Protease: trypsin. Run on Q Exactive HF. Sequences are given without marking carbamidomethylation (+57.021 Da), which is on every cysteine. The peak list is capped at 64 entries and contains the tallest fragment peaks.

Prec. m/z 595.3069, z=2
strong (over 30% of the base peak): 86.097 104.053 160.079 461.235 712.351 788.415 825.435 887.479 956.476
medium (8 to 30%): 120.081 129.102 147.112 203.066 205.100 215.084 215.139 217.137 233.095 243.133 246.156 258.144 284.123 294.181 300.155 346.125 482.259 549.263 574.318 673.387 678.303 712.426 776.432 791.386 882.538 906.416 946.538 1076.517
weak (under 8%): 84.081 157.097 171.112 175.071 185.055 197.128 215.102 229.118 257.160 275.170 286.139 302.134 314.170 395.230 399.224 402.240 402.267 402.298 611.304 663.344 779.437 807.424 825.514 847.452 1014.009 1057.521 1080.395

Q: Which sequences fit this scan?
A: LGLDLETSDAR - probable

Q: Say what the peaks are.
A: 86.10 L/I immonium, 171.11 b2, 246.16 y2, 399.22 b4, 549.26 y5, 678.30 y6, 791.39 y7, 906.42 y8, 1076.52 y10
Probable second peptide in the scan: MTMLTESTFK (2+), giving 147.11 y1, 233.10 b2, 294.18 y2, 395.23 y3, 482.26 y4, 611.30 y5, 712.35 y6, 825.44 y7, 956.48 y8, 1057.52 y9